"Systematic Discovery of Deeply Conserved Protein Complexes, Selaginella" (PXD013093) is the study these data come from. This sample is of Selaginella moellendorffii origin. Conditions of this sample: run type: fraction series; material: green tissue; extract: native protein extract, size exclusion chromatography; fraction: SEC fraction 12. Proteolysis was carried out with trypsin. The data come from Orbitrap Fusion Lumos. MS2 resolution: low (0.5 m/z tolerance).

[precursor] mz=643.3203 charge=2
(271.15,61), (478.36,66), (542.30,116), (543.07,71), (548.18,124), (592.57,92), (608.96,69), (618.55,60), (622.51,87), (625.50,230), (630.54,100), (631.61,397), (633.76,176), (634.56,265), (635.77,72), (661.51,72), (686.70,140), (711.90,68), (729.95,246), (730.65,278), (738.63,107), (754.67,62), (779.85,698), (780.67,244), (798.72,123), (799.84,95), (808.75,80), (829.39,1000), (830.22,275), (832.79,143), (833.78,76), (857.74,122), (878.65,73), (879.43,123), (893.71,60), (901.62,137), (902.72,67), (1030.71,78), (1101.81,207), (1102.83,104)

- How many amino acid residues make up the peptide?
  Number of residues: 11.

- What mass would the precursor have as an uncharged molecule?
  1284.626 Da, which is the difference m/z − 1.00728 multiplied by 2.

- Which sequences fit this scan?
    ALAEYLFDTDK 99%

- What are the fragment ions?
    634.56 prec-H2O 2+
  625.50 y5
  1101.81 y9
  901.62 y7
  738.63 y6
  1102.83 y9 iso1
  808.75 b7
  1030.71 y8
  661.51 b6
  902.72 y7 iso1
  478.36 y4

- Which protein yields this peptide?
  Clp R domain-containing protein (SELMODRAFT_411118, D8RGM6), residues 803 to 813 (not unique: other genes encoding it, 5).

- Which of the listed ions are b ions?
  b6 and b7.